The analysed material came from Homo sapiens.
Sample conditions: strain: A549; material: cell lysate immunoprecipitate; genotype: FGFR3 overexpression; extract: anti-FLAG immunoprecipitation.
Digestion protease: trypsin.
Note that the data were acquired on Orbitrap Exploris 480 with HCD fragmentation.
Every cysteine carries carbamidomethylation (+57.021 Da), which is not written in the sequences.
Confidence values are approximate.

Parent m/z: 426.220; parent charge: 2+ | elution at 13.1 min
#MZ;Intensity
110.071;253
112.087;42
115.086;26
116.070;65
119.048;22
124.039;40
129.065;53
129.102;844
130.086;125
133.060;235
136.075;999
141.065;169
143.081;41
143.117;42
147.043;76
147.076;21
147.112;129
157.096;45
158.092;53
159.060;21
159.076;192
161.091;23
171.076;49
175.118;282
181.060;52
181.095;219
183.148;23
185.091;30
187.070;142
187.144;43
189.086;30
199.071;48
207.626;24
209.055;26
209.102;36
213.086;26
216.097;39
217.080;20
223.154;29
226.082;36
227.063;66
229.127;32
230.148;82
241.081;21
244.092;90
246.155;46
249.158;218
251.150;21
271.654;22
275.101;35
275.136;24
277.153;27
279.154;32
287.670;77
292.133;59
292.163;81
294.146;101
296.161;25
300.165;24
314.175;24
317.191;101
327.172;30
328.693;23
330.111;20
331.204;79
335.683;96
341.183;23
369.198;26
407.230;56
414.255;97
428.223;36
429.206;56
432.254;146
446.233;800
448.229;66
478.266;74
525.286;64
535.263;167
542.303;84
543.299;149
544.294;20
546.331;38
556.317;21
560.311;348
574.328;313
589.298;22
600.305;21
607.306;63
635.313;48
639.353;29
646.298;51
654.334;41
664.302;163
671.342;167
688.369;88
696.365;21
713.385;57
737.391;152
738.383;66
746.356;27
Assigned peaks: 175.118 -> y1 +R | 331.204 -> y3 +GV | 432.254 -> y4 +T | 560.311 -> y5 +Q | 688.369 -> y6 +Q | 158.092 -> y1-17 | 207.626 -> y4-18(2+) | 542.303 -> y5-18 | 271.654 -> y5-18(2+) | 671.342 -> y6-17 | 335.683 -> y6-18(2+) | 275.101 -> b2-17 | 112.087 -> imm R-17 | 136.075 -> imm Y
Match: YQQTGVR 98%
Backbone bonds with an ion: 5 of 6
From protein: DNA excision repair protein ERCC-6 (ERCC6, Q03468)
Protein positions: 510-516
Stretches of unproven order: G5-V6